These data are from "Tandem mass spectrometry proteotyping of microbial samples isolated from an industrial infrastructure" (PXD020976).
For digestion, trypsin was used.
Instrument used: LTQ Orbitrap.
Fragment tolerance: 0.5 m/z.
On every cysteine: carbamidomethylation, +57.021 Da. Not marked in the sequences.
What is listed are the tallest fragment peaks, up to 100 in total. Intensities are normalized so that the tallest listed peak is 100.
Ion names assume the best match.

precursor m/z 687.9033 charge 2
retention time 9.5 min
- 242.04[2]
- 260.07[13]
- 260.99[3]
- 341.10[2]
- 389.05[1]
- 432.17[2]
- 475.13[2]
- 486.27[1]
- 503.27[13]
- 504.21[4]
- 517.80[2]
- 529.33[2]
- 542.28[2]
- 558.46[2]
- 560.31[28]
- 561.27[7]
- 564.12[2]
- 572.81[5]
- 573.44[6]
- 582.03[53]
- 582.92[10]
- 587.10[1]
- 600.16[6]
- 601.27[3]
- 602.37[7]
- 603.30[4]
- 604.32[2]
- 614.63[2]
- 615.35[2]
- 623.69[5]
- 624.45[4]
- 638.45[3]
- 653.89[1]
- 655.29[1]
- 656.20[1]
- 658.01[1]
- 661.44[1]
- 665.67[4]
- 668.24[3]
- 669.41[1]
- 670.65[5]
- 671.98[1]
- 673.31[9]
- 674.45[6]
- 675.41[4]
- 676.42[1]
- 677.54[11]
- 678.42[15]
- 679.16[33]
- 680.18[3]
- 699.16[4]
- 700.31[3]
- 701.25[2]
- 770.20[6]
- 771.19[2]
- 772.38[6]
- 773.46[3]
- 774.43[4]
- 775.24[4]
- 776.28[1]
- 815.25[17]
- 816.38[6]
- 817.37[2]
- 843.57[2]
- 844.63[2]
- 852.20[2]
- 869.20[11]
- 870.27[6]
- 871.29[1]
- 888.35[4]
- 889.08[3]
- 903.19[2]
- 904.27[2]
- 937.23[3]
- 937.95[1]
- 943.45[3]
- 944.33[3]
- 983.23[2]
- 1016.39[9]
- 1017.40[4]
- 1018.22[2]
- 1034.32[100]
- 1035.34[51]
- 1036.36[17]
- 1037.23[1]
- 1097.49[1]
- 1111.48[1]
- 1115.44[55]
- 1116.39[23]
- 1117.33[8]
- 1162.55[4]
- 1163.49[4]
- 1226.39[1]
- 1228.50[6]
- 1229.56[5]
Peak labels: 260.07 is y2 +IK | 560.31 is y5 +KGD | 774.43 is y7 +VD | 937.23 is y8 +Y | 1034.32 is y9 +P | 517.80 is y9++ | 1162.55 is y10 +K | 582.03 is y10++ | 341.10 is b3 +VLK | 815.25 is b7 | 943.45 is b8 +K | 1115.44 is b10 +GD | 1228.50 is b11 +I | 242.04 is y2-H2O | 1016.39 is y9-H2O | 679.16 is prec-H2O++ | 561.27 is y5 iso1 | 816.38 is b7 iso1 | 1035.34 is y9 iso1 | 1116.39 is b10 iso1 | 1163.49 is y10 iso1 | 1229.56 is b11 iso1
Putative peptide: VLKPYVDKGDIK
Certainty: confident, 99%
Formula: C64H107N15O18; Calculated monoisotopic mass: 1373.7919 Da; Intensity explained: 61%; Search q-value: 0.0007; Protein: D-xylose-binding periplasmic protein (xylF, A0A1C0XEN6); Neutral mass: 1373.792 Da